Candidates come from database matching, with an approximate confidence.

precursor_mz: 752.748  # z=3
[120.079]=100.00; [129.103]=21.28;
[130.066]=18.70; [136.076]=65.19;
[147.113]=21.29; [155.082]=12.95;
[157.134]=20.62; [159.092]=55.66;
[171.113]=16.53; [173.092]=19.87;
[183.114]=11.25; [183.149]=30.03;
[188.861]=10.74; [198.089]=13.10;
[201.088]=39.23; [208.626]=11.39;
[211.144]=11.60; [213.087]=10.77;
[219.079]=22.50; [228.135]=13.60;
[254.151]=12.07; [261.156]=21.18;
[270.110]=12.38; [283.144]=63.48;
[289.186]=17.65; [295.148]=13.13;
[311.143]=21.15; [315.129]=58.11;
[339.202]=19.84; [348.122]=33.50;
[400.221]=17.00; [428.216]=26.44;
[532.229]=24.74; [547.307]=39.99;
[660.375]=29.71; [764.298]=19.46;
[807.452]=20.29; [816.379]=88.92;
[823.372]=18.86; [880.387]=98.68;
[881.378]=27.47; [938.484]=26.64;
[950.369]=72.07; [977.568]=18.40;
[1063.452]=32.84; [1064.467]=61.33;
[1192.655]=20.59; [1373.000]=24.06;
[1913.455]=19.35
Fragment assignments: 147.113 -> y1 | 547.307 -> y5 | 807.452 -> y7 | 977.568 -> y9 | 1192.655 -> y12 | 201.088 -> b2 | 315.129 -> b3 | 428.216 -> b4 | 129.103 -> y1-H2O | 130.066 -> y2-NH3^2 | 173.092 -> a2 | 400.221 -> a4 | 339.202 -> internal PLQ | 120.079 -> imm(F)
Candidate: AENILNPLQAGGTGIFLGTIEK [90%]
PTMs: none
Formula: C101H166N26O32
Calculated mass: 2255.2161 Da
Explained intensity: 30%
Backbone bonds with an ion: 8 of 21
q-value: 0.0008
Observed mass: 2255.222 Da
Stretches of unproven order: A1-E2, L5-A10, G11-T13, G14-I15, F16-L17, G18-E21

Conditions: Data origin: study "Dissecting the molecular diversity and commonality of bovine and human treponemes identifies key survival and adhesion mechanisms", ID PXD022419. Recorded for this sample: organism: Treponema pedis; material: cell pellet. Peptides were produced with trypsin as the protease. Run on Q Exactive.